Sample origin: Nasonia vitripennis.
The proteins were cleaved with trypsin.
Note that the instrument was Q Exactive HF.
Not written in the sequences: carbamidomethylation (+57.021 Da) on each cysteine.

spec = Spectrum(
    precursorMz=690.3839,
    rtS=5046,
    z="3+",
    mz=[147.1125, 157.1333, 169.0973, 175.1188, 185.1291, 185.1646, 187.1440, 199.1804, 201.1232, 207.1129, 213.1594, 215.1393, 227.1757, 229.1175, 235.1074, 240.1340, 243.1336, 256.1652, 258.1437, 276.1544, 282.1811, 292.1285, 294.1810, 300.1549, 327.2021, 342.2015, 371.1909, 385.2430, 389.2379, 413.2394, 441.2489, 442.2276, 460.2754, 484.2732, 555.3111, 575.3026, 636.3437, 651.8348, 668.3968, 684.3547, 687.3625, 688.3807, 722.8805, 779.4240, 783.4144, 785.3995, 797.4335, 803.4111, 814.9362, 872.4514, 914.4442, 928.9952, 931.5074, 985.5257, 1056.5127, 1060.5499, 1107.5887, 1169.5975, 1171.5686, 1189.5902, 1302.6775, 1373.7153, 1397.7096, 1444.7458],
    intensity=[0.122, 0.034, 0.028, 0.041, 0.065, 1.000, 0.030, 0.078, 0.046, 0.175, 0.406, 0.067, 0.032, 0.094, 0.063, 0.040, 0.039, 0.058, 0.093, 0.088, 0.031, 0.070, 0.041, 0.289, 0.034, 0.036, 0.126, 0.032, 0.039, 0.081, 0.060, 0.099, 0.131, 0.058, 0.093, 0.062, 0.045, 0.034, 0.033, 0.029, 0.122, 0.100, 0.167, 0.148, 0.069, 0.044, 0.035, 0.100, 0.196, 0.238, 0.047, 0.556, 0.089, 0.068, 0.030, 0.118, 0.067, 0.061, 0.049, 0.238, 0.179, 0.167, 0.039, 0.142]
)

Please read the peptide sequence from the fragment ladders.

Precursor record: m/z 690.3839 | charge 3+ | neutral mass 2068.130 Da.

From the C-terminus, the y series, with water plus one proton (19.018) as its origin:
y1 147.1125: +128.0947 = K
y2 276.1544: +129.0419 = E
y3 389.2379: +113.0835 = L/I
y4 460.2754: +71.0375 = A
y5 575.3026: +115.0272 = D
y6 688.3807: +113.0781 = L/I
y7 803.4111: +115.0304 = D
y8 931.5074: +128.0963 = K
y9 1060.5499: +129.0425 = E
y10 1189.5902: +129.0403 = E
y11 1302.6775: +113.0873 = L/I
y12 1373.7153: +71.0378 = A
y13 1444.7458: +71.0305 = A
The whole peptide (MH+) lies 624.39 above the last y ion, matching residues left unassigned

Result: {624.39}AALEEKDLDALEK, incomplete where a mass is shown. Leu and Ile weigh the same, so both are written L.

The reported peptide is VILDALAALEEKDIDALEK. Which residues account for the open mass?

VILDAL accounts for the 624.39 gap (calc. 624.385).
Peptide mass: 2068.130 Da (calculated).

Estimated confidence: 99%
Identified fragments:
y1	147.1125
internal-AL-CO	157.1333
internal-AL	185.1291
a2	185.1646
internal-IL-CO	199.1804
internal-LD-CO	201.1232
b2	213.1594
internal-LE-CO	215.1393
internal-IL	227.1757
internal-LD	229.1175
internal-LE	243.1336
internal-ALA	256.1652
y2-H2O	258.1437
y2	276.1544
internal-LDA	300.1549
internal-ALAA	327.2021
internal-ILD	342.2015
internal-DALA	371.1909
y3	389.2379
internal-ILDA	413.2394
y4	460.2754
y5	575.3026
y11++	651.8348
y12++	687.3625
y6	688.3807
y13++	722.8805
y14++	779.4240
y7-H2O	785.3995
y7	803.4111
y15++	814.9362
y16++	872.4514
y17++	928.9952
y8	931.5074
y18++	985.5257
y9	1060.5499
y10	1189.5902
y11	1302.6775
y12	1373.7153
y13	1444.7458